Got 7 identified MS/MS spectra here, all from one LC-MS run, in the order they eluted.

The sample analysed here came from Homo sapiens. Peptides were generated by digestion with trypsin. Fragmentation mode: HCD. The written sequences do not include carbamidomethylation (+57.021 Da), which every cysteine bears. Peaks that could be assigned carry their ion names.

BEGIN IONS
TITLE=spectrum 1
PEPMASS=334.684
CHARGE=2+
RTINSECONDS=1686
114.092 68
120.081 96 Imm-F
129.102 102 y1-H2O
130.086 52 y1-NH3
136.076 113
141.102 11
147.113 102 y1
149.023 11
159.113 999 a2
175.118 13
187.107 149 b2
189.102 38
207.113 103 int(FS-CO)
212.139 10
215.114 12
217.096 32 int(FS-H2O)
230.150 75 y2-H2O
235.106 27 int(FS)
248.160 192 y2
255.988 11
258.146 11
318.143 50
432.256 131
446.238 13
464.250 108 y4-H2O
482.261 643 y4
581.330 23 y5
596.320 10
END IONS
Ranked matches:
1. SVFSTK 95%
Protein's organism: Homo sapiens

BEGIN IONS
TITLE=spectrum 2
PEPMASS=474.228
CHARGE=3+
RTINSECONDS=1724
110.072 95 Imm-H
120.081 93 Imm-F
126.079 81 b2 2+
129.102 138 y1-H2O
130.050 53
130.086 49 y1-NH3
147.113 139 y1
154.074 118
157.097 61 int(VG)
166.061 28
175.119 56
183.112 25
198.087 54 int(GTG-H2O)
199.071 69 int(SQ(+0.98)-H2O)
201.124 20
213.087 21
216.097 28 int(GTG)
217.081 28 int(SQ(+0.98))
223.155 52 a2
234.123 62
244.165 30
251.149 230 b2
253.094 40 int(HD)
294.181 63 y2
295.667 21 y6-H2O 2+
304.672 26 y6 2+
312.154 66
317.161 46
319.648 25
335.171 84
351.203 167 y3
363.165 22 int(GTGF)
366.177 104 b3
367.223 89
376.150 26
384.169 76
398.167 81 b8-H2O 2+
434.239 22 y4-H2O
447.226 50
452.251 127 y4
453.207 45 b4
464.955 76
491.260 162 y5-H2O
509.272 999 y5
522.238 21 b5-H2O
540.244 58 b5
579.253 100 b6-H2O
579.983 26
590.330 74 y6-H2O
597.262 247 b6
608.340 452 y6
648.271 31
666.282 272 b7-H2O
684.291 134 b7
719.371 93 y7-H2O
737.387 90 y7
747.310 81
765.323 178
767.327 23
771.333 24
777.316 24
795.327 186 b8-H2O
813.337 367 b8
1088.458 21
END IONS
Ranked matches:
1. LHDSSGSQ(+0.98)VGTGFK 99%
Protein's organism: Homo sapiens

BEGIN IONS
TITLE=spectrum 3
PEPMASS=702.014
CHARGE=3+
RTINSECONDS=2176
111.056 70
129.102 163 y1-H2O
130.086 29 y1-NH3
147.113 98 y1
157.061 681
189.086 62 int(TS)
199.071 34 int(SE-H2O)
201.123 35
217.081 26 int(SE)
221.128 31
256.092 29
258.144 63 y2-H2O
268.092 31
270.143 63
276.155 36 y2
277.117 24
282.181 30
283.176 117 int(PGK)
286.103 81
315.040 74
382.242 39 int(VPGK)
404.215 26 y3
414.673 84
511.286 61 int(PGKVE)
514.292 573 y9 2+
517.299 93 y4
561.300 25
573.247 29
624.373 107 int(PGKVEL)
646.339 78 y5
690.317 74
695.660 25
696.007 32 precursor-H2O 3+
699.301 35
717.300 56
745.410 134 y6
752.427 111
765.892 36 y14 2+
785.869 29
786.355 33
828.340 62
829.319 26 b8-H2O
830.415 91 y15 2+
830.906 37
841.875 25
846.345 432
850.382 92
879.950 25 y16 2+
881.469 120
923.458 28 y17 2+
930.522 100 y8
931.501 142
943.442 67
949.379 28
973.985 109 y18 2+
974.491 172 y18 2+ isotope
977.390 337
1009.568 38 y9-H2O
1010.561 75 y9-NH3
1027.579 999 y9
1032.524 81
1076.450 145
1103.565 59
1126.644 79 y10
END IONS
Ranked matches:
1. (+42.01)-DTSVEGSEMVPGKVELQEK 90%
Protein's organism: Homo sapiens

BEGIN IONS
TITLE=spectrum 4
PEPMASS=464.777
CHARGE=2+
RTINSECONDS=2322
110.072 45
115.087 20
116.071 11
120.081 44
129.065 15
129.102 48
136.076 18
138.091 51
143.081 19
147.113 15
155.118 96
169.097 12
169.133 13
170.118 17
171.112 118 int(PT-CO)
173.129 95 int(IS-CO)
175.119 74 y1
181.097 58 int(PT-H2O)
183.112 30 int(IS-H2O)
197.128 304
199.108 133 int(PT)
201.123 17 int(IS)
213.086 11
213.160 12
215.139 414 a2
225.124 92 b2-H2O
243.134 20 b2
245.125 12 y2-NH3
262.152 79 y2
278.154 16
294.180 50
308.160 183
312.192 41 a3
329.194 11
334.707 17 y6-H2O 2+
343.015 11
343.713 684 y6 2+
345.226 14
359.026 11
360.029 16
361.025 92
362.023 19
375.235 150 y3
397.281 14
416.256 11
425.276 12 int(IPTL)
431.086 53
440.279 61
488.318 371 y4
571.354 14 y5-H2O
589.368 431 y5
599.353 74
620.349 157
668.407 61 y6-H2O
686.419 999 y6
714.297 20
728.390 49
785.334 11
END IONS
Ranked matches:
1. (+42.01)-SIPTLISR 99%
Protein's organism: Homo sapiens

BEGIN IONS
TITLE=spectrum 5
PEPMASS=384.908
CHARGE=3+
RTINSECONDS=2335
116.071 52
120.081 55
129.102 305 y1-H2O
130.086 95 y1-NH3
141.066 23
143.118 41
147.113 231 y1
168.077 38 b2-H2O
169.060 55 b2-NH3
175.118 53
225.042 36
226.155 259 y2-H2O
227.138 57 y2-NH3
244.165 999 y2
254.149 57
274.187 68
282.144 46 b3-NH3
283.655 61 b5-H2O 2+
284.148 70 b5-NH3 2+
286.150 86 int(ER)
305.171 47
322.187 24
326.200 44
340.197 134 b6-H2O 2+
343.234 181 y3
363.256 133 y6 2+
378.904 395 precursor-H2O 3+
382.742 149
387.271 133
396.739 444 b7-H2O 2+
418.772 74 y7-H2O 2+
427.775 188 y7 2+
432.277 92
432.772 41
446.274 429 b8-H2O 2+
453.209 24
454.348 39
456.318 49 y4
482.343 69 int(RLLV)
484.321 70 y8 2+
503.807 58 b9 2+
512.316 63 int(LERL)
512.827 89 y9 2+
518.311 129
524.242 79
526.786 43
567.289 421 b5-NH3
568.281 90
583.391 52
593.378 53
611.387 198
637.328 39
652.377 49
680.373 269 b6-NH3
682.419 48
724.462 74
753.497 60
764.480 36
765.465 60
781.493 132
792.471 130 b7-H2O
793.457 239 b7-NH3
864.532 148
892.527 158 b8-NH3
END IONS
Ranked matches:
1. QGLERLLVPK 99%
Protein's organism: Homo sapiens

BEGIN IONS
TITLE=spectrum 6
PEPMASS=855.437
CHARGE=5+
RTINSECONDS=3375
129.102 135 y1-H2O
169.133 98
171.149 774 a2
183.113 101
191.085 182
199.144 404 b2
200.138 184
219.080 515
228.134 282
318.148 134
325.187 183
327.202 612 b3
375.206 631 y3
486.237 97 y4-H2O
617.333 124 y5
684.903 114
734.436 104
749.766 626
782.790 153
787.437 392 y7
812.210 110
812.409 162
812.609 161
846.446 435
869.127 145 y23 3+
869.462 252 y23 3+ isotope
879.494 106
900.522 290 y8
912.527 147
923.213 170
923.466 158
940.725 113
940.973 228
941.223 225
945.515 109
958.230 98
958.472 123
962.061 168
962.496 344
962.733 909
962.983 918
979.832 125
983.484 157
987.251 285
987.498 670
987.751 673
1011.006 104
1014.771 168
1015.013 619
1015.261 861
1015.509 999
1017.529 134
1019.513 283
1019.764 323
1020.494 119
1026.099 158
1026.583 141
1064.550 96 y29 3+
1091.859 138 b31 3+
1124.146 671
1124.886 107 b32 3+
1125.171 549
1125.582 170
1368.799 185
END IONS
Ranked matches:
1. VVQVSAGDSHTAALTDDGRVFLWGSFRDNNGVIGLLEPMK as its M+1 isotope 85%
2. another sequence or form 15%
Protein's organism: Homo sapiens

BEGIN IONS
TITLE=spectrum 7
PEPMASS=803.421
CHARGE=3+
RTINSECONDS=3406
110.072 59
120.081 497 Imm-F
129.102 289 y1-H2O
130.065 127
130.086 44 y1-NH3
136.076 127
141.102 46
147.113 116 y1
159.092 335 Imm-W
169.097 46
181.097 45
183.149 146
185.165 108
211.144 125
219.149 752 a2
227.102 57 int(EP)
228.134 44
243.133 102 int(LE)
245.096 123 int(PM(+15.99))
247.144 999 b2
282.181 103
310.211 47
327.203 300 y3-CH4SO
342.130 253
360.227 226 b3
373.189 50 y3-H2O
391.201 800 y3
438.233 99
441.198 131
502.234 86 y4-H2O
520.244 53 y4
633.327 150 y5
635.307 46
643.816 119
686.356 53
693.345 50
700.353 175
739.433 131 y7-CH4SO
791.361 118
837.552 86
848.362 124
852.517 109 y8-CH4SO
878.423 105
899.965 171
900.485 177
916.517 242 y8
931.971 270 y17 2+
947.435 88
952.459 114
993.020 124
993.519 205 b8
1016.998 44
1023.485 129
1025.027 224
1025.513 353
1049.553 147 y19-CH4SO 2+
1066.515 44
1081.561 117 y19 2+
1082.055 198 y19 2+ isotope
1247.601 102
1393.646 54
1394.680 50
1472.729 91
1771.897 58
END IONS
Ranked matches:
1. VFLWGSFRDNNGVIGLLEPM(+15.99)K 99%
Protein's organism: Homo sapiens